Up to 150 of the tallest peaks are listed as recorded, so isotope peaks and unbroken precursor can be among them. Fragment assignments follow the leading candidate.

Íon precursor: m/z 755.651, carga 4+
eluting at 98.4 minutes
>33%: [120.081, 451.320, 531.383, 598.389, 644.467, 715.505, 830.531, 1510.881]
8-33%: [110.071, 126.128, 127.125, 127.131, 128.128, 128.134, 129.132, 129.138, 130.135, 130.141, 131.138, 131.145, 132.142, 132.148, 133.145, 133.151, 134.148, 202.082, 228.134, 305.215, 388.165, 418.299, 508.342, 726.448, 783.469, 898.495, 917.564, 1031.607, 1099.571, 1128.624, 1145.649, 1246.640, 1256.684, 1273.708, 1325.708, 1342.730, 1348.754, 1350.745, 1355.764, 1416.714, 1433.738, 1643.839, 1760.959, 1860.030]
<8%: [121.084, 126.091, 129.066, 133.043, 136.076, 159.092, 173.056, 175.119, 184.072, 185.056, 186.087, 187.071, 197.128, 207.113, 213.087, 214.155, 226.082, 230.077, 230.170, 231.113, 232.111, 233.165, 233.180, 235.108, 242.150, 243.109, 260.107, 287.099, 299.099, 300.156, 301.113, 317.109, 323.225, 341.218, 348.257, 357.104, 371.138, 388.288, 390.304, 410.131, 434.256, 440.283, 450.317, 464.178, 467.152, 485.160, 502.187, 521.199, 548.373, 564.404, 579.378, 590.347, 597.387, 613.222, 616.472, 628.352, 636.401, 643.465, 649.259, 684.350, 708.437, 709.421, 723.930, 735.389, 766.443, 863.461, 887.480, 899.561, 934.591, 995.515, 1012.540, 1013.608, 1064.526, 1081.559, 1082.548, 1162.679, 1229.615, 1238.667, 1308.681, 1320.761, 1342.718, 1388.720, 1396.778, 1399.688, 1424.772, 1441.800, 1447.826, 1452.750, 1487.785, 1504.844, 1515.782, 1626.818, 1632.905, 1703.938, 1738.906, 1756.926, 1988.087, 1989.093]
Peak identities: 451.320 (y1), 598.389 (y2), 726.448 (y3), 783.469 (y4), 898.495 (y5), 1012.540 (y6), 1099.571 (y7), 1246.640 (y8), 1487.785 (y10), 418.299 (b1), 531.383 (b2), 644.467 (b3), 715.505 (b4), 830.531 (b5), 917.564 (b6), 1031.607 (b7), 1145.649 (b8), 1273.708 (b9), 1433.738 (b10), 708.437 (y3-H2O), 709.421 (y3-NH3), 766.443 (y4-NH3), 995.515 (y6-NH3), 1081.559 (y7-H2O), 1082.548 (y7-NH3), 1229.615 (y8-NH3), 735.389 (y10-H2O(2+)), 899.561 (b6-H2O), 1128.624 (b8-NH3), 1256.684 (b9-NH3), 1416.714 (b10-NH3), 1515.782 (b11-NH3), 1643.839 (b12-NH3), 1756.926 (b13-NH3), 390.304 (a1), 616.472 (a3), 173.056 (DG internal), 184.072 (SN-H2O internal), 186.087 (GQ internal), 187.071 (AD internal), 202.082 (SN internal), 207.113 (FS-CO internal), 214.155 (QI-CO internal), 228.134 (VQ internal), 230.077 (ND internal), 232.111 (C(cam)V-CO internal), 235.108 (FS internal), 242.150 (QI internal), 243.109 (NQ internal), 260.107 (C(cam)V internal), 287.099 (NDG internal), 299.099 (DSN-H2O internal), 300.156 (IAD internal), 301.113 (DGQ internal), 317.109 (DSN internal), 341.218 (VQI internal), 388.165 (QC(cam)V internal), 464.178 (FSND internal), 120.081 (imm. F), 133.043 (imm. C(cam)), 305.215 (cleaved tag), 126.128 (reporter), 127.125 (reporter), 127.131 (reporter), 128.128 (reporter), 128.134 (reporter), 129.132 (reporter), 129.138 (reporter), 130.135 (reporter), 130.141 (reporter), 131.138 (reporter), 131.145 (reporter), 132.142 (reporter), 132.148 (reporter), 133.145 (reporter), 133.151 (reporter), 134.148 (reporter), 121.084 (imm. F M+1)
Candidate: (tmtpro)-ILIADSNNQC(cam)VQIFSNDGQFK(tmtpro) 99%
PTMs: a TMTpro tag on the N-terminus, carbamidomethylation on C10 and a TMTpro tag on K21
Molecular formula: C120[13C]14H213N31[15N]4O41S
Calculated mass: 3018.5730 Da
Share of listed intensity explained: 74%
Bond coverage: 19 of 20
Organism: Rattus norvegicus
Precursor neutral mass: 3018.575 Da
Order not fixed by the main ion series: Q12-I13

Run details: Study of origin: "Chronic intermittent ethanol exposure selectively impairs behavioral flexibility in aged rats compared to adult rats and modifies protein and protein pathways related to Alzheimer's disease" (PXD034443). Taxonomy: Rattus norvegicus. Recorded for this sample: material: hippocampus; time: young adult (8 weeks old at start); tmt mix: ethanol gavage and water gavage rats; fraction: 9. Protein cleavage by trypsin. The spectra were recorded on Q Exactive HF.